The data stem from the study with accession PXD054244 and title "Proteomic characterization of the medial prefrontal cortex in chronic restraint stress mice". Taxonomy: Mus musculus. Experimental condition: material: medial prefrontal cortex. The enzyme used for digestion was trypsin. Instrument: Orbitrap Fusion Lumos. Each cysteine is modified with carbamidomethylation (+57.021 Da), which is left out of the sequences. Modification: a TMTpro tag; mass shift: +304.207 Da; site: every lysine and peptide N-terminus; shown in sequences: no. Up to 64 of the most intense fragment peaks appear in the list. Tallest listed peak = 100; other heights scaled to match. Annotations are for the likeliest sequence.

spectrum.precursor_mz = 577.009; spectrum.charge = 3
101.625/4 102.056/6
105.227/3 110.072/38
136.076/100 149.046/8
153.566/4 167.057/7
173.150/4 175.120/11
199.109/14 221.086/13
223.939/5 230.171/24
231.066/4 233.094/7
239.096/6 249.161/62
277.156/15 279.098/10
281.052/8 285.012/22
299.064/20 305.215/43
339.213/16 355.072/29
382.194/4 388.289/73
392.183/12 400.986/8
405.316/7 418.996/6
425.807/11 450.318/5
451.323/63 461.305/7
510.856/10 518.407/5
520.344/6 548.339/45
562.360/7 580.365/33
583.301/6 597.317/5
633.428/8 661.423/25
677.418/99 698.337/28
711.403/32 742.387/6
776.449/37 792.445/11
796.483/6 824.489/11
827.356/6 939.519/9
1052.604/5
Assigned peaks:
* 451.323 = y1
* 580.365 = y2
* 677.418 = y3
* 339.213 = y3^2
* 939.519 = b6
* 1052.604 = b7
* 562.360 = y2-18
* 102.056 = imm E
* 305.215 = intact tag
Candidates, best first:
* VEPPDPLPEK (confidence 0.90)
Formula: C67[13C]14H131N13[15N]4O23
Bond coverage: 4 of 9
Source protein: Pecanex-like protein 3 (Pcnx3, Q8VI59)
Protein positions: 1031-1040
Measured neutral mass: 1728.005 Da
Order taken from the database: V1-P6